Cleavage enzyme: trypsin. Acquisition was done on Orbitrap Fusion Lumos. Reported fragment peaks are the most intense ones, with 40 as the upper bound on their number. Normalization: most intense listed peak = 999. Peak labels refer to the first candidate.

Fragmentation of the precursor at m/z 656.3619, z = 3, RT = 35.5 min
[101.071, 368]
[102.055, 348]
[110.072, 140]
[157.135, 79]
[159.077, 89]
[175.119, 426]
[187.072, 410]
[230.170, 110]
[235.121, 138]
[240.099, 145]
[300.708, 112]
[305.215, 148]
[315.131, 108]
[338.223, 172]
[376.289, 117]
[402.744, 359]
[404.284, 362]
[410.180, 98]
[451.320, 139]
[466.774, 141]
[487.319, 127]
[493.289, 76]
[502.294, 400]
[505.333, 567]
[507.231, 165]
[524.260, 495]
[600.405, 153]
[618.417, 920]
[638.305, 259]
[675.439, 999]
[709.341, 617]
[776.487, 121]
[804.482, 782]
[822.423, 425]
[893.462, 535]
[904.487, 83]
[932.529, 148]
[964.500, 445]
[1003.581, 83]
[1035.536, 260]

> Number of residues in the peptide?
Its length is 16 residues.

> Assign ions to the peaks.
175.12 is y1 +R | 524.26 is y4 +PHD | 638.31 is y5 +N | 709.34 is y6 +A | 822.42 is y7 +L | 893.46 is y8 +A | 964.50 is y9 +A | 1035.54 is y10 +A | 404.28 is b1 +(tmtpro)-V | 505.33 is b2 +T | 618.42 is b3 +L | 675.44 is b4 +G | 804.48 is b5 +E | 1003.58 is b7 +QA | 410.18 is y3-NH3 | 507.23 is y4-NH3 | 487.32 is b2-H2O | 600.41 is b3-H2O | 376.29 is a1 | 776.49 is a5 | 159.08 is int(GE-CO) | 187.07 is int(GE) | 235.12 is int(PH) | 315.13 is int(GEQ) | 101.07 is Imm-Q | 102.06 is Imm-E | 110.07 is Imm-H | 305.22 is intact tag

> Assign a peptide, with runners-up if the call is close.
(tmtpro)-VTLGEQAAALANPHDR
ID confidence: near certain

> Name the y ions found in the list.
y1, y4, y5, y6, y7, y8, y9 and y10.

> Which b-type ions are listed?
b1, b2, b3, b4, b5 and b7.

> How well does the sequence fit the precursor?
+4.2 ppm, based on a calculated m/z of 656.3592.